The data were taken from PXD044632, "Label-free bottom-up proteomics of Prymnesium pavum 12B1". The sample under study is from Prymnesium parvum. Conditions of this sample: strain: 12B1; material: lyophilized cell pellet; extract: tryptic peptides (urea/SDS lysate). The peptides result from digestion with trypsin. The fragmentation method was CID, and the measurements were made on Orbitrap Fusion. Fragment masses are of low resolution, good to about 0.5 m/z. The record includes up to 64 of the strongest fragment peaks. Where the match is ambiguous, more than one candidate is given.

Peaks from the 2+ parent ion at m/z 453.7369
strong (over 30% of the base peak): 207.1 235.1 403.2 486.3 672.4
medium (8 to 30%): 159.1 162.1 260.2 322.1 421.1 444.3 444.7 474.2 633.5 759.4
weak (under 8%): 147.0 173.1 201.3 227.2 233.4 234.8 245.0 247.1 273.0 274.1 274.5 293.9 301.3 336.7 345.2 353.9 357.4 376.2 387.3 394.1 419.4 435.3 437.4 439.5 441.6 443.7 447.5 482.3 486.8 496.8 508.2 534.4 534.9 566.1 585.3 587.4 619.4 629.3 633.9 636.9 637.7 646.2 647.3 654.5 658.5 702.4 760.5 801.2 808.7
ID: FSWPEIK [secure, 98%]
Elemental formula: C45H63N9O11; Calculated monoisotopic mass: 905.4647 Da; Mass error: -6.0 ppm; Intensity explained: 61%; Bond coverage: 5 of 6; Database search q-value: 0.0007; Species: Prymnesium parvum; Observed mass: 905.459 Da; Residues the ladder does not order: P4-E5
Annotation:
147.0,y1
159.1,Imm-W
207.1,a2
235.1,b2
260.2,y2
403.2,b3-H2O
421.1,b3
444.7,prec-H2O²⁺
486.3,y4
629.3,b5-H2O
647.3,b5
672.4,y5
759.4,y6